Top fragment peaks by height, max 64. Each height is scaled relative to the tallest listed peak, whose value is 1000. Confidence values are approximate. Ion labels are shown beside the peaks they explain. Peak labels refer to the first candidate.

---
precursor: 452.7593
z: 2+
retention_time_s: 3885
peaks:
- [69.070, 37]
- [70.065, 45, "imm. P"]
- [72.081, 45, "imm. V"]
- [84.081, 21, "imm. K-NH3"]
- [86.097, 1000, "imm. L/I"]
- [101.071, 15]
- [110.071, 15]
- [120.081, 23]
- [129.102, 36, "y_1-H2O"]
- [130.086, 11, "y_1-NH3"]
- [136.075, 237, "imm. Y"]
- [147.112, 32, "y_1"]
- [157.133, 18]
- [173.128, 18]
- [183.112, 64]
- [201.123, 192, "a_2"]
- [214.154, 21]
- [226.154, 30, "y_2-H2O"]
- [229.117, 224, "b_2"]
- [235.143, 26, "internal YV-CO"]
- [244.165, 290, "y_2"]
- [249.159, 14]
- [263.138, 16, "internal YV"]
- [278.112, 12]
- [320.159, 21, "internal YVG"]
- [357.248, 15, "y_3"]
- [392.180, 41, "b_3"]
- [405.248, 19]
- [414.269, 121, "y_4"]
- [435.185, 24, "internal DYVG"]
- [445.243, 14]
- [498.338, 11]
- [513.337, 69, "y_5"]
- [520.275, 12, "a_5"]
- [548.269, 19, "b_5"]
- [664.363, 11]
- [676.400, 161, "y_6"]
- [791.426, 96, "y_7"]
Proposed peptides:
  IDYVGLPK (99%)
Monoisotopic mass: 903.5066 Da | Precursor mass error: -2.8 ppm | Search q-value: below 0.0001 | Protein match: Phosphotransferase (CNAG_05480, J9VWU8) | Residues: 329-336 | Protein's organism: Cryptococcus neoformans | Residues whose order the peaks leave open: none

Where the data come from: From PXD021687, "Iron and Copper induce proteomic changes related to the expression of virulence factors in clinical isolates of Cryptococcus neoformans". The analysed material came from Cryptococcus neoformans VNI. Sample conditions: strain: clinical isolate 2807 (VNI); material: cytoplasmic protein extract of yeast cells; medium: minimal medium. Protease used: trypsin. Acquired on Q Exactive HF.